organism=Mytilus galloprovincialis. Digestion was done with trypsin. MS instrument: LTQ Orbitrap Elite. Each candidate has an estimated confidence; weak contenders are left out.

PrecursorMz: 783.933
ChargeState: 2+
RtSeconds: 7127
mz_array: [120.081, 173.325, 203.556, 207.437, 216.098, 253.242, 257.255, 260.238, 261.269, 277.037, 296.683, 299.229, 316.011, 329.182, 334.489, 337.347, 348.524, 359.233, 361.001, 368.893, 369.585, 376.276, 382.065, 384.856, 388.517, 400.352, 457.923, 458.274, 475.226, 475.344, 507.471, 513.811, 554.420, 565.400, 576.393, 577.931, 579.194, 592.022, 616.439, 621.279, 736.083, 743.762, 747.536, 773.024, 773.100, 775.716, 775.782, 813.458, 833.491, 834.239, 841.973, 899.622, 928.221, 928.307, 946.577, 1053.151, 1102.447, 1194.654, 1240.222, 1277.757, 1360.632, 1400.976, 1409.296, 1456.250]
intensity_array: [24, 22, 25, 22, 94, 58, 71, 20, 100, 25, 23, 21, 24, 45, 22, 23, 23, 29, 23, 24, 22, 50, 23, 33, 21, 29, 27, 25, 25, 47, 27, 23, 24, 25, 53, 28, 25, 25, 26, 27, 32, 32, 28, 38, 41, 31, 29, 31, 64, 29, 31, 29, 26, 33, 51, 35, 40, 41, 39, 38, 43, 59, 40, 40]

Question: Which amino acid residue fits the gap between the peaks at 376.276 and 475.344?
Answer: Gap 99.068: valine (V), residue mass 99.068.

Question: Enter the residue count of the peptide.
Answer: Its length is 11 residues.

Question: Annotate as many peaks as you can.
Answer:
- y1, 376.276
- y2, 475.344
- y3, 576.393
- y5, 833.491
- y6, 946.577
- b2, 216.098
- b3, 329.182

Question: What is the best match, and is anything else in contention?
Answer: TNLEYIEQTVK[+229.1629]
P(correct): 99%

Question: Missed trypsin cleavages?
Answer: No, none.